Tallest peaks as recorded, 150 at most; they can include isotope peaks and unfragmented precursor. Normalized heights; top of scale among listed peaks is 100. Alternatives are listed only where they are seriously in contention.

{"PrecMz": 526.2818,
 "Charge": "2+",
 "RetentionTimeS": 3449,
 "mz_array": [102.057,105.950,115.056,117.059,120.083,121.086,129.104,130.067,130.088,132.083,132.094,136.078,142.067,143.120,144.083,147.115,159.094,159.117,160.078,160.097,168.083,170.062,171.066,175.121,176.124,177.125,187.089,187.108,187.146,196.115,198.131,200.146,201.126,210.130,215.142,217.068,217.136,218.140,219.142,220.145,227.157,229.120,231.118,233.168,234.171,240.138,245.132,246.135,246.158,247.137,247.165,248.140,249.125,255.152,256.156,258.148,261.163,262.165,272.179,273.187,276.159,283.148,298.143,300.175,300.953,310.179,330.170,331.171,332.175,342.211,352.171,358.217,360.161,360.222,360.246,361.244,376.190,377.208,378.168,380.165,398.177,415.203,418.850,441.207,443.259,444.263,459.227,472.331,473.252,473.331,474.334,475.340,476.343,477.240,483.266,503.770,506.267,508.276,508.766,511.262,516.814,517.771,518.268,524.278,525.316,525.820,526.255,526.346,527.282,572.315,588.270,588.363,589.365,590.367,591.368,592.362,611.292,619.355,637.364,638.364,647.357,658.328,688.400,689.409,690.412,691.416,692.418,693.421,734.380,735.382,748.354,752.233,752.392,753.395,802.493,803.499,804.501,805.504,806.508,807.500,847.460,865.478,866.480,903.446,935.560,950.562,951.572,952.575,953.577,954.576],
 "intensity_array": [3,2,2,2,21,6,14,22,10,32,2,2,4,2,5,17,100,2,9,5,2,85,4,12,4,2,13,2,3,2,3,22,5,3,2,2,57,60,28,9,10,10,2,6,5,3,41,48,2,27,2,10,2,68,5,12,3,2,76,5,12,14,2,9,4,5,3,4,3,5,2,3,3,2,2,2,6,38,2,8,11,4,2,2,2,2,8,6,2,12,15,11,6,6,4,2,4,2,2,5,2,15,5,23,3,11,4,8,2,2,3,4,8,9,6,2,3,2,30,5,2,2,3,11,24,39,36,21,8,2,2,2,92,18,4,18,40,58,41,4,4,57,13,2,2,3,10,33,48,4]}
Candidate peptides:
#1 WLDLFTEK - 0.99
Modified residues: none; Elemental formula: C51H74N10O14; Calculated monoisotopic mass: 1050.5386 Da; Mass error: +9.9 ppm; Matched intensity: 33%; Order taken from the database: none
Fragment annotation: 147.12 y1, 276.16 y2, 377.21 y3, 524.28 y4, 637.36 y5, 752.39 y6, 865.48 y7, 300.18 b2, 415.20 b3, 129.10 y1-H2O, 130.09 y1-NH3, 258.15 y2-H2O, 506.27 y4-H2O, 619.36 y5-H2O, 310.18 y5-H2O^2, 734.38 y6-H2O, 847.46 y7-H2O, 272.18 a2, 517.77 prec-NH3^2, 360.16 internal-FTE-H2O, 376.19 internal-DLF, 378.17 internal-FTE, 477.24 internal-DLFT, 102.06 imm(E), 120.08 imm(F), 159.09 imm(W), 121.09 imm(F) isotope, 160.10 imm(W) isotope, 518.27 prec-NH3^2 isotope, 638.36 y5 isotope, 735.38 y6-H2O isotope, 753.40 y6 isotope, 866.48 y7 isotope

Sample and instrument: Protease for the digest: trypsin. Instrument used: Q Exactive HF-X. Fragmentation used: HCD.